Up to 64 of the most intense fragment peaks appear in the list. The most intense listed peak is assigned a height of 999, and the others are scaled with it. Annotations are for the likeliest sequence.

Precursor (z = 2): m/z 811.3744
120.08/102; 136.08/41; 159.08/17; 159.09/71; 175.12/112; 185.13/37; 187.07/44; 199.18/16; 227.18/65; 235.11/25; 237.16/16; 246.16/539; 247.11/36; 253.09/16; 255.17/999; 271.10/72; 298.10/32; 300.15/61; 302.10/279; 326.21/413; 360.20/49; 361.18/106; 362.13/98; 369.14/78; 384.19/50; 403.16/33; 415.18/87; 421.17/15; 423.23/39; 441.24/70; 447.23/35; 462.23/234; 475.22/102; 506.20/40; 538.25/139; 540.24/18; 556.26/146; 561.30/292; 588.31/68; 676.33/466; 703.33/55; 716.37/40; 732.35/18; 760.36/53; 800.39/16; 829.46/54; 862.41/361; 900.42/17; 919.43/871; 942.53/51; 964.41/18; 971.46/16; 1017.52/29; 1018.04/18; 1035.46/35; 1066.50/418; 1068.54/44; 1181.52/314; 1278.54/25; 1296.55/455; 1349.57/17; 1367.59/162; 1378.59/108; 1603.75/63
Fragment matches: 175.12 [y1] | 246.16 [y2] | 361.18 [y3] | 462.23 [y4] | 561.30 [y5] | 676.33 [y6] | 862.41 [y7] | 919.43 [y8] | 1066.50 [y9] | 1181.52 [y10] | 1296.55 [y11] | 1367.59 [y12] | 255.17 [b2] | 326.21 [b3] | 441.24 [b4] | 556.26 [b5] | 703.33 [b6] | 760.36 [b7] | 1278.54 [y11-H2O] | 1349.57 [y12-H2O] | 237.16 [b2-H2O] | 423.23 [b4-H2O] | 538.25 [b5-H2O] | 227.18 [a2] | 159.08 [AD-CO internal] | 185.13 [LA internal] | 187.07 [AD internal] | 300.15 [LAD internal] | 302.10 [ADD internal] | 415.18 [LADD internal] | 120.08 [imm F] | 159.09 [imm W]
Candidates, best first:
* (fo)-ILADDFGWDVTDAR (confidence 80%)
Precursor neutral mass: 1620.734 Da

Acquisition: Species of origin: Sordaria macrospora. Protein digestion was performed with trypsin. Instrument for these spectra: Q Exactive HF. Processing: isotope clusters collapsed and converted to charge 1; other peaks left as measured.